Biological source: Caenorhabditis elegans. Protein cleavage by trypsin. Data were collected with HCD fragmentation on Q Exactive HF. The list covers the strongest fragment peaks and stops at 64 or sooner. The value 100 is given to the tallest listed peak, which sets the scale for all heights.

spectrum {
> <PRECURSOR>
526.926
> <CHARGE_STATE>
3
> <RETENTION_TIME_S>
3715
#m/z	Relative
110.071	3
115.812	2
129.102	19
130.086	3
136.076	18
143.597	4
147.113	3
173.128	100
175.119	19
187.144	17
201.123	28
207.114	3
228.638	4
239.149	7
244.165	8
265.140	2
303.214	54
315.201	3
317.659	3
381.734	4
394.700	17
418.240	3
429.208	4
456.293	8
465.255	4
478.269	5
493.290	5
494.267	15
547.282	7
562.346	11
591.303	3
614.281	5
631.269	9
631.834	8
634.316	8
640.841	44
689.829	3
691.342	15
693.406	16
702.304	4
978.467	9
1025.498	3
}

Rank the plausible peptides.
1. SLVRPAS[Phospho]PGSEDKR [confident, 99%]

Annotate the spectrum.
173.128 -> a2+, 303.214 -> y2+, 640.841 -> y12-H3PO4++, 201.123 -> b2+, 175.119 -> y1+, 394.700 -> y7++, 693.406 -> b7-H3PO4+, 691.342 -> y6+, 494.267 -> p-H3PO4+++, 634.316 -> y5+, 456.293 -> b4+, 547.282 -> y4+, 614.281 -> internal PGSEDK, 143.597 -> y2-NH3++, 429.208 -> y8-H3PO4++, 591.303 -> y11-H3PO4++, 418.240 -> y3+, 1025.498 -> y10-H3PO4+, 689.829 -> y12++, 317.659 -> y5++, 265.140 -> y4-H2O++

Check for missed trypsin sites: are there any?
1, on the C-terminal side of K13.

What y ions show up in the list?
y1, y2, y3, y4, y5, y6, y7 and y12.

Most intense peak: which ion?
m/z 173.128 corresponds to a2+, i.e. the first 2 residues (SL), charge 1+, minus CO.